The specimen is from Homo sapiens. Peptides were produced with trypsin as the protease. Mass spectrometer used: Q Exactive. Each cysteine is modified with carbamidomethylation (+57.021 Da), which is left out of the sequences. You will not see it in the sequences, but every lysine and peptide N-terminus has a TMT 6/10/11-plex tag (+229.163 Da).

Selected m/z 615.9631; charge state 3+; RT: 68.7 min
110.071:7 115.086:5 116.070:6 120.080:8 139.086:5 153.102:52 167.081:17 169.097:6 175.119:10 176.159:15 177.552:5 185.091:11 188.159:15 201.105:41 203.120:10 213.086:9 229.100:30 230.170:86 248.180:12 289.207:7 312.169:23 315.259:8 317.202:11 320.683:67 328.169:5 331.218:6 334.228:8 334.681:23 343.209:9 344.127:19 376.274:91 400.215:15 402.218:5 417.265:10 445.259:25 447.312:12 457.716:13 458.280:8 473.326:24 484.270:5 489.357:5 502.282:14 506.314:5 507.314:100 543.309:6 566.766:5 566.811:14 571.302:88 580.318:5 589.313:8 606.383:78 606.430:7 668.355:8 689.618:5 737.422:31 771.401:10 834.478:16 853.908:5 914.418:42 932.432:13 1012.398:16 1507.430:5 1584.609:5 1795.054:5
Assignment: SQGS[Phospho]PMDPMVMK (99%)
Formula: C69[13C]8H131N16[15N]2O25PS3
Calculated monoisotopic mass: 1844.8642 Da
Precursor error: +1.8 ppm
Bond coverage: 8 of 11
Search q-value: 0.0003
Source protein: AT-rich interactive domain-containing protein 1B (ARID1B, Q8NFD5)
Position in protein: 596-607
Neutral mass: 1844.867 Da
Order not fixed by the main ion series: S4-D7
Ions assigned: y1 (376.274), y2 (507.314), y3 (606.383), y4 (737.422), y5 (834.478), b1 (317.202), b2 (445.259), b3 (502.282), b7 (1012.398), b3-H2O (484.270), b4-H3PO4 (571.302), b5-H3PO4 (668.355), b7-H3PO4 (914.418), a1 (289.207), a2 (417.265), int. DP-CO (185.091), int. PM-CO (201.105), int. DP (213.086), int. PM (229.100), int. PMV (328.169), int. PMD (344.127), cleaved tag (230.170)